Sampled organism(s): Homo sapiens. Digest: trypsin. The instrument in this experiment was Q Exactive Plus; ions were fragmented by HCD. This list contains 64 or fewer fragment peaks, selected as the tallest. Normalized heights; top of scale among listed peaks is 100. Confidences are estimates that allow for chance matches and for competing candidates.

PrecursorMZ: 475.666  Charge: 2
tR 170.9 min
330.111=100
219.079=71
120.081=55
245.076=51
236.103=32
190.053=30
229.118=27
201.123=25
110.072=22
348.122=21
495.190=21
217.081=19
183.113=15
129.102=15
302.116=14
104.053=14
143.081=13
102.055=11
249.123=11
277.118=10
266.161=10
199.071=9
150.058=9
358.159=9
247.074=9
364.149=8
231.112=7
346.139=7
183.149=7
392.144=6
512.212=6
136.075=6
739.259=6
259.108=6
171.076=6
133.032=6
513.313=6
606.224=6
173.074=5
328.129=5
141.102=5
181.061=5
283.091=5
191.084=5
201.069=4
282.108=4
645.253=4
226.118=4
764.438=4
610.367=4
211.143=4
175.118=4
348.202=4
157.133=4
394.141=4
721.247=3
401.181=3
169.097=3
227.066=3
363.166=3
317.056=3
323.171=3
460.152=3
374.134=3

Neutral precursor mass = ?
Computed: 949.317 Da. Method: (m/z − 1.00728) × 2.

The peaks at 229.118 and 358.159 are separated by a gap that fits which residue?
Here the gap is 129.041, a match for glutamate (E) with its residue mass of 129.043.

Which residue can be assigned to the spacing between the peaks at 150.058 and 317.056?
The spacing comes out at 166.998. That corresponds to serine (S) with phosphorylation, residue mass 166.998.

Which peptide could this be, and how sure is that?
IDEFES[+79.9663]M
Match confidence: 99%

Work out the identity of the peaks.
  102.055 immonium E
  104.053 immonium M
  120.081 immonium F
  150.058 y(1)
  201.123 a(2)
  219.079 y(2)-H3PO4
  229.118 b(2)
  317.056 y(2)
  348.122 y(3)-H3PO4
  358.159 b(3)
  374.134 internal-DEF-H2O
  392.144 internal-DEF
  495.190 y(4)-H3PO4
  739.259 y(6)-H3PO4

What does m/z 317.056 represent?
mz=317.056; ion=y(2); description=the last 2 residues (SM), charge 1+

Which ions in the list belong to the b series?
b2 and b3.

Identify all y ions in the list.
y1 and y2.

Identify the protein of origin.
Ermin (ERMN, Q8TAM6), residues 275 to 281; it is shared, with other genes numbering 1.